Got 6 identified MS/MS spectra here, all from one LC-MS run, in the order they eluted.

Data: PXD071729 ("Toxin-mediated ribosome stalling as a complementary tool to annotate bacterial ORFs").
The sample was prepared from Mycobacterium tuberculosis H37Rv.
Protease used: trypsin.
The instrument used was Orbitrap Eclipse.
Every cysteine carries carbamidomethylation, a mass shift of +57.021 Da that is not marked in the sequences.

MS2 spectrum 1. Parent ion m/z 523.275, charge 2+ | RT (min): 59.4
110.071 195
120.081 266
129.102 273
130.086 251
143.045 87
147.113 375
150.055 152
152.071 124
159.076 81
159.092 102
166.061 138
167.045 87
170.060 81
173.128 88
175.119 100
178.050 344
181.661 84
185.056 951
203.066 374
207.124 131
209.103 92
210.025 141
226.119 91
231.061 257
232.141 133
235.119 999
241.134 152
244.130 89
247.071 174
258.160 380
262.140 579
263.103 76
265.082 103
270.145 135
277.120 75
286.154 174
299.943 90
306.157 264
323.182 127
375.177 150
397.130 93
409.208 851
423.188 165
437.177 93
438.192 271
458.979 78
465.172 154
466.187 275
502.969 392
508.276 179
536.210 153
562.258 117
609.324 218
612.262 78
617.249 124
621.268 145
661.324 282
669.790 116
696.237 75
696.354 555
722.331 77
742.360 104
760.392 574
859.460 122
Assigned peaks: 175.119: y1 | 232.141: y2 | 562.258: y5 | 661.324: y6 | 760.392: y7 | 859.460: y8 | 286.154: b2 | 258.160: a2 | 159.092: imm. W
Possible peptides:
1. WVVVNTDGR | highly likely, 90%
Calculated mass: 1044.5352 Da; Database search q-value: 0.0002

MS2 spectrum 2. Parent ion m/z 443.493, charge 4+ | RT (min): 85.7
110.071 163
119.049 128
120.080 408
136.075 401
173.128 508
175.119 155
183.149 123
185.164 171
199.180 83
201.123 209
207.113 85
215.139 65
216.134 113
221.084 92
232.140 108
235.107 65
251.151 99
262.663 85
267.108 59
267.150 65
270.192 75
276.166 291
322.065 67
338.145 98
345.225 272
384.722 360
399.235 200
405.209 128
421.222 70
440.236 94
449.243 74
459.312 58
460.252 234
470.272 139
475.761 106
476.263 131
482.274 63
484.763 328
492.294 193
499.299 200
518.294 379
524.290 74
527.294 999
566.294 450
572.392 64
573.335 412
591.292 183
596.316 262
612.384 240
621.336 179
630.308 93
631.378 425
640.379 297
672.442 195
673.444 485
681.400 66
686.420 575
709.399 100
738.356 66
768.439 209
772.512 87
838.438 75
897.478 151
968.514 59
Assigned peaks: 175.119: y1 | 276.166: y2 | 405.209: y3 | 518.294: y4 | 631.378: y5 | 768.439: y6 | 384.722: y6(2+) | 897.478: y7 | 449.243: y7(2+) | 968.514: y8 | 484.763: y8(2+) | 566.294: y9(2+) | 270.192: b2 | 399.235: b3 | 470.272: b4 | 527.294: b5 | 640.379: b6 | 440.236: y7-18(2+) | 475.761: y8-18(2+) | 499.299: a5 | 612.384: a6 | 207.113: internal YA-28 | 235.107: internal YA | 251.151: internal HL | 267.108: internal EH | 338.145: internal AEH | 110.071: imm. H | 136.075: imm. Y
Possible peptides:
1. RIEAGLYAEHLLETR | almost certain, 99%
Calculated mass: 1769.9424 Da; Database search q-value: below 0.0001

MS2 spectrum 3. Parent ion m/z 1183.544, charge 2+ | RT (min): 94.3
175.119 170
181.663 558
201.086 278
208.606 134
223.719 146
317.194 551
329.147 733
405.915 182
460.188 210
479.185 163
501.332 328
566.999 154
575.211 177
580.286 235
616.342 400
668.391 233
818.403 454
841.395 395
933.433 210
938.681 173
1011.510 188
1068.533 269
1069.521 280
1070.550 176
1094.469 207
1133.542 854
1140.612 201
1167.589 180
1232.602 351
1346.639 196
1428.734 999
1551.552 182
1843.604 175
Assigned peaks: 175.119: y1 | 317.194: y3 | 616.342: y6 | 818.403: y8 | 933.433: y9 | 1133.542: y11 | 1232.602: y12 | 1428.734: y14 | 201.086: b2 | 329.147: b3 | 460.188: b4
Possible peptides:
1. AEQMAEDYPVVSIDSDALDAAR | almost certain, 99%
Calculated mass: 2365.0744 Da; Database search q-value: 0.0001

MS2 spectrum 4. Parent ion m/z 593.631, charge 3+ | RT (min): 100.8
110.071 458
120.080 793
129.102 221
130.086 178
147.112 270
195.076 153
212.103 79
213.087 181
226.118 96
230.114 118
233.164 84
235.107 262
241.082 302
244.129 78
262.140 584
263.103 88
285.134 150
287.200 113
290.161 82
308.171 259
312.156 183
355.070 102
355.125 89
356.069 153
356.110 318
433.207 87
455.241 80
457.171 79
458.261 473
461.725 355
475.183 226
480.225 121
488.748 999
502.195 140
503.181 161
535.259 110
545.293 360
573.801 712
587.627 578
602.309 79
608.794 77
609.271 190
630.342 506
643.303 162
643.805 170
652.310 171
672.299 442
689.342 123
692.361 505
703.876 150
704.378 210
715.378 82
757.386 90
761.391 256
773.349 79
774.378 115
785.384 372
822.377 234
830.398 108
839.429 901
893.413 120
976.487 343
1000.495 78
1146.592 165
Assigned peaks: 147.112: y1 | 262.140: y2 | 458.261: y4 | 545.293: y5 | 692.361: y6 | 839.429: y7 | 976.487: y8 | 488.748: y8(2+) | 1146.592: y10 | 573.801: y10(2+) | 630.342: y11(2+) | 703.876: y12(2+) | 761.391: y13(2+) | 129.102: y1-18 | 130.086: y1-17 | 244.129: y2-18 | 241.082: b2-17 | 355.125: b3-18 | 356.110: b3-17 | 502.195: b4-18 | 503.181: b4-17 | 672.299: b6-18 | 785.384: b7-18 | 461.725: b8-18(2+) | 535.259: b9-18(2+) | 608.794: b10-18(2+) | 652.310: b11-18(2+) | 230.114: a2 | 587.627: prec-18(3+) | 235.107: internal FS | 263.103: internal DF | 285.134: internal HF | 308.171: internal GIH | 312.156: internal PVD | 433.207: internal DFIG | 455.241: internal GIHF | 110.071: imm. H | 120.080: imm. F | 704.378: y12(2+)+i
Possible peptides:
1. QEDFIGIHFFSPVDK | almost certain, 99%
Calculated mass: 1777.8675 Da; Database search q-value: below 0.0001

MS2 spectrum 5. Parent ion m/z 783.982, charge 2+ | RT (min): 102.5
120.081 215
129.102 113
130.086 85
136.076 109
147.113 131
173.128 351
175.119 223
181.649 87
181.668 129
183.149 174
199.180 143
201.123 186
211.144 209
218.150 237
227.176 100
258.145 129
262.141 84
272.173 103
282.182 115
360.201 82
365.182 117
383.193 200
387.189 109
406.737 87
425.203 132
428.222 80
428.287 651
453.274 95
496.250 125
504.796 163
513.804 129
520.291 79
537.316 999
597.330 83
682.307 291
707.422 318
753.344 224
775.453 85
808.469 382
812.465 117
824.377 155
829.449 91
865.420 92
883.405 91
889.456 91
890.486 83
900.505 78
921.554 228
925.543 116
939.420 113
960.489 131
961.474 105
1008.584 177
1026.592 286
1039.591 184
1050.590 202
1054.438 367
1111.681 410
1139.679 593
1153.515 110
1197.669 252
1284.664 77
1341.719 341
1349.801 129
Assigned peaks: 147.113: y1 | 218.150: y2 | 428.287: y4 | 812.465: b7 | 406.737: b7(2+) | 925.543: b8 | 1026.592: b9 | 513.804: b9(2+) | 1139.679: b10 | 1349.801: b12 | 129.102: y1-18 | 130.086: y1-17 | 201.123: y2-17 | 1008.584: b9-18 | 504.796: b9-18(2+) | 1111.681: a10 | 282.182: internal PLA
Possible peptides:
1. RATIEQLLTIPLAK | highly likely, 90%
Calculated mass: 1565.9505 Da; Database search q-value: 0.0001
Likely co-fragmented peptide: LLGSFELTGIPPAPR (2+, m/z 784.45): 175.119: y1 | 227.176: b2 | 272.173: y2 | 537.316: y5 | 707.422: y7 | 808.469: y8 | 921.554: y9 | 1050.590: y10 | 1197.669: y11 | 1341.719: y13

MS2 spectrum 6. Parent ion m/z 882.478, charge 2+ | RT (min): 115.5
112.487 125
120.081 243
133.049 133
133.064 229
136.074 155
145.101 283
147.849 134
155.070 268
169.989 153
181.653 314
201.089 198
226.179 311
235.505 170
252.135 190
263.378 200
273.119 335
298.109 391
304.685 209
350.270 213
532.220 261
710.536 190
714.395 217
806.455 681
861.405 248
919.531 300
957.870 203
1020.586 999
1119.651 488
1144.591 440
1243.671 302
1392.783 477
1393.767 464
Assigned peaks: 806.455: y7 | 919.531: y8 | 1020.586: y9 | 1119.651: y10 | 1392.783: y12 | 273.119: b3 | 532.220: b5 | 120.081: imm. F
Possible peptides:
1. TGNVCLVTLGLNLFSR | highly likely, 90%
Calculated mass: 1762.9400 Da; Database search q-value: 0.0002